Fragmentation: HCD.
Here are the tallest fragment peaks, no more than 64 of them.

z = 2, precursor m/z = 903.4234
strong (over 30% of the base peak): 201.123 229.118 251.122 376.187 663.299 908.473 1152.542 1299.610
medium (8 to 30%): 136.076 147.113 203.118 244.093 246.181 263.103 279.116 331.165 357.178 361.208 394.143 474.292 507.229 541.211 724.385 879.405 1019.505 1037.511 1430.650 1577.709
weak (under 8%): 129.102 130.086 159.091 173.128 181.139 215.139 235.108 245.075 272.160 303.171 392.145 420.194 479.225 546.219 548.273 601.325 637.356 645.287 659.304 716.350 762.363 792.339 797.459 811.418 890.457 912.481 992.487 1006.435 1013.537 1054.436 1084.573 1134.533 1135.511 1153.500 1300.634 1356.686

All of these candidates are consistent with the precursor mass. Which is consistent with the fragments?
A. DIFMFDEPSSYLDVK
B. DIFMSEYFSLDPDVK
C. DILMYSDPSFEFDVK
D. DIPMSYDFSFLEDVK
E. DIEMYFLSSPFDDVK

Answer: A
The b and y ion matches total 16 for A, 9 for B, 5 for C, 5 for D and 5 for E.

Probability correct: 99%
Peak labels: 129.10 y1-H2O, 130.09 y1-NH3, 136.08 immonium Y, 147.11 y1, 201.12 a2, 229.12 b2, 235.11 FD-CO internal, 245.08 DE internal, 246.18 y2, 251.12 FM-CO internal, 263.10 FD internal, 279.12 FM internal, 361.21 y3, 376.19 b3, 392.15 FDE internal, 394.14 MFD internal, 474.29 y4, 507.23 b4, 541.21 FMFD internal, 548.27 PSSYL internal, 637.36 y5, 663.30 PSSYLD internal, 724.39 y6, 811.42 y7, 890.46 y8-H2O, 908.47 y8, 1019.51 y9-H2O, 1037.51 y9, 1134.53 y10-H2O, 1135.51 y10-NH3, 1152.54 y10, 1299.61 y11, 1430.65 y12, 1577.71 y13